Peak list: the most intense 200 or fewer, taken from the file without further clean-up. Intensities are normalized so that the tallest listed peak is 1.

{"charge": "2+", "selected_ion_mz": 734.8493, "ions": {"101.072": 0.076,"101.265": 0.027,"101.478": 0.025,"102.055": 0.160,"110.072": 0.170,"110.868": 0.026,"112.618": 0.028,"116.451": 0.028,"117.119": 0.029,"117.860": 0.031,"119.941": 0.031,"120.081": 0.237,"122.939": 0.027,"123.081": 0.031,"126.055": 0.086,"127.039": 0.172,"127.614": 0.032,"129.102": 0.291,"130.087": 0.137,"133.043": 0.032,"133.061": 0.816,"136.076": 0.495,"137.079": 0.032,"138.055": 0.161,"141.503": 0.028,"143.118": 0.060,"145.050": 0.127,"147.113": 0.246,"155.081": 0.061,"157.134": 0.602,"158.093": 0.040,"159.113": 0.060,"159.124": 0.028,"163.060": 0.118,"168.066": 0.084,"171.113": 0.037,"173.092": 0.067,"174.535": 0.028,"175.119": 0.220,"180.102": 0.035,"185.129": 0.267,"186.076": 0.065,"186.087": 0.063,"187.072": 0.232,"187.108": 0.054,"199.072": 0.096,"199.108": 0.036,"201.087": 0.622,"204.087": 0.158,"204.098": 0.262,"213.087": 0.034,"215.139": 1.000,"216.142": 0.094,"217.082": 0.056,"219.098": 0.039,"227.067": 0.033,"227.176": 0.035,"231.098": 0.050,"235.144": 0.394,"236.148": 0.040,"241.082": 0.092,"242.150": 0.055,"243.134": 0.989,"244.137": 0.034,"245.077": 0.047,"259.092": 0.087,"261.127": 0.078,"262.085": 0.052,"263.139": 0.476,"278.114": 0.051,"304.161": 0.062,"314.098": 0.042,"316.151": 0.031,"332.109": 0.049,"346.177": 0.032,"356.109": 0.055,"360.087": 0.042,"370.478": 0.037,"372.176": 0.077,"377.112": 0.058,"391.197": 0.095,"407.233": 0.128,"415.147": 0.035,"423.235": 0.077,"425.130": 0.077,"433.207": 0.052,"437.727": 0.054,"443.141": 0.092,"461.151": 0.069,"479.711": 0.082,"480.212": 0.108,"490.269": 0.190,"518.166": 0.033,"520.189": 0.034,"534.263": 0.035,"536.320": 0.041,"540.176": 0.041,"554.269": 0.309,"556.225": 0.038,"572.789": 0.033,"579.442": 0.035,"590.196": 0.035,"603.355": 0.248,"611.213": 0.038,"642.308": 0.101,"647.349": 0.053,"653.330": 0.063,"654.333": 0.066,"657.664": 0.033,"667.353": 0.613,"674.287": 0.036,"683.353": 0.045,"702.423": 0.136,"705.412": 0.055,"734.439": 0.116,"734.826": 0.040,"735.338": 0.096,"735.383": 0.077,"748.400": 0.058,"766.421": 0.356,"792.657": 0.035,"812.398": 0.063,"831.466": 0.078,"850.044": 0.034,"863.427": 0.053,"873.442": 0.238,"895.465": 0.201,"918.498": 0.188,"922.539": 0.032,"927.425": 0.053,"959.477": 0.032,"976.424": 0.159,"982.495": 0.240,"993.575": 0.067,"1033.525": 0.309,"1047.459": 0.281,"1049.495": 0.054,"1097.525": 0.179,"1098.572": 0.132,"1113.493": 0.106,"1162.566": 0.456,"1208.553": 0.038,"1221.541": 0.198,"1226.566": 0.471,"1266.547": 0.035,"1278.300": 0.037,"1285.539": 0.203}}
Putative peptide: IEEDSEVLM[+15.9949]M[+15.9949]IK, probability 99%
Formula: C61H105N13O24S2
Error: +0.2 ppm
Intensity explained: 39%
From protein: Protein CutA (CUTA, O60888)
Species: Homo sapiens
Neutral mass: 1467.684 Da
Order not fixed by the main ion series: I1-E2, M10-I11
Fragment annotation:
m/z 102.055: immonium E
m/z 129.102: y1-H2O
m/z 130.087: y1-NH3
m/z 147.113: y1
m/z 215.139: a2
m/z 216.142: a2 isotope
m/z 243.134: b2
m/z 244.137: b2 isotope
m/z 314.098: internal-EDS-H2O
m/z 316.151: internal-SEV
m/z 332.109: internal-EDS
m/z 372.176: b3
m/z 407.233: y3
m/z 461.151: internal-EEDS
m/z 490.269: y4-CH4SO
m/z 554.269: y4
m/z 556.225: b5-H2O
m/z 603.355: y5-CH4SO
m/z 667.353: y5
m/z 702.423: y6-CH4SO
m/z 766.421: y6
m/z 831.466: y7-CH4SO
m/z 895.465: y7
m/z 918.498: y8-CH4SO
m/z 982.495: y8
m/z 1033.525: y9-CH4SO
m/z 1097.525: y9
m/z 1162.566: y10-CH4SO
m/z 1208.553: y10-H2O
m/z 1226.566: y10

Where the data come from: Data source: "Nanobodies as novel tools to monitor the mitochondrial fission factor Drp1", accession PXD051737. Sample: Homo sapiens. Experimental condition: strain: HEK293; material: cell lysate pull-down (bound fraction); extract: nanotrap immunoprecipitation. Protein digestion was performed with trypsin. Note that the instrument was Q Exactive HF. Fragment m/z values are singly charged equivalents where a charge could be assigned, and as recorded otherwise.